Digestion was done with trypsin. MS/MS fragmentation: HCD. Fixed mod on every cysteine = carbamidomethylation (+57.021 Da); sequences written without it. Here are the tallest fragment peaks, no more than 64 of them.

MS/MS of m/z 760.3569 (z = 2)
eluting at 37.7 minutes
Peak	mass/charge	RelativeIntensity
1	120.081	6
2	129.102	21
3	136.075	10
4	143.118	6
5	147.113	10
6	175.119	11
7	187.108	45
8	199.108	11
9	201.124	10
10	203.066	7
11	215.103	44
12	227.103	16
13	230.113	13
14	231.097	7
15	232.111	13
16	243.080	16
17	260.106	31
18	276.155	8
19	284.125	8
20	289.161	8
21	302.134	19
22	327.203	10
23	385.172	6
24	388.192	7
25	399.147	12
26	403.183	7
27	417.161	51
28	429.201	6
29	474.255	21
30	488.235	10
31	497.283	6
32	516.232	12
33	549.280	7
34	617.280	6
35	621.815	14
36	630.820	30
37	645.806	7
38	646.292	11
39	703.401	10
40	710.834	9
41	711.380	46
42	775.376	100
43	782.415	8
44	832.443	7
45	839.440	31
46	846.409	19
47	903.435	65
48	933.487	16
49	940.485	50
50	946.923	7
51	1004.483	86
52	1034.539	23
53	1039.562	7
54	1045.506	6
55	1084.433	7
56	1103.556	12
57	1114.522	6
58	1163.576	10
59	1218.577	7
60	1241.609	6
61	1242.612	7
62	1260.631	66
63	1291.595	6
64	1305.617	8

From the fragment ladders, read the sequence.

Precursor m/z 760.3569, charge 2+, neutral mass 1518.699 Da.

Starting from water plus a proton (19.018), the y series reads from the C-terminus:
y1 175.119: +156.101 = R
y 289.161: +114.042 = perhaps N, or G + G
y 549.280: +260.119 = possibly L/I + M(+15.99), or P + Y (order not shown)
y 775.376: +226.096 = possibly E + P (order not shown)
y 846.409: +71.033 = A
y 903.435: +57.026 = G
y 1004.483: +101.048 = T
y 1103.556: +99.073 = V
y 1218.577: +115.021 = D
y 1305.617: +87.040 = S
Remainder from the last y ion to MH+: 214.09 = possibly D + V (order not shown)

b series from the N-terminal end, starting value H+ (1.007):
b2 215.103: +214.096 = possibly D + V (order not shown)
b3 302.134: +87.031 = S
b4 417.161: +115.027 = D
b5 516.232: +99.071 = V
b6 617.280: +101.048 = T

Sequence with mass gaps: [gap 214.096]SDVTGA[gap 226.096][gap 260.119][gap 114.042]R.

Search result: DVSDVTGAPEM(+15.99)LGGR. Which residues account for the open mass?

- DV: calculated 214.095, observed 214.096
- PE: calculated 226.095, observed 226.096
- M(+15.99)L: calculated 260.119, observed 260.119
- GG: calculated 114.043, observed 114.042
The whole peptide comes to 1518.698 Da, against 1518.699 measured.

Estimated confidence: 99%
Fragment assignments:
y7 775.376
y10 1004.483
y9 903.435
b4 417.161
y10-CH4SO 940.485
y7-CH4SO 711.380
a2 187.108
b2 215.103
y9-CH4SO 839.440
b3 302.134
y8 846.409
PE internal 227.103
TGA internal 230.113
b5 516.232
y11 1103.556
b4-H2O 399.147
PE-CO internal 199.108
y1 175.119
a5 488.235
VT internal 201.124
y8-CH4SO 782.415
y3 289.161
y13 1305.617
b3-H2O 284.125
y7^2+ 388.192
SDVT internal 403.183
y12 1218.577
y13-CH4SO isotope 1242.612
SD internal 203.066
y5 549.280
b6 617.280
y13-CH4SO 1241.609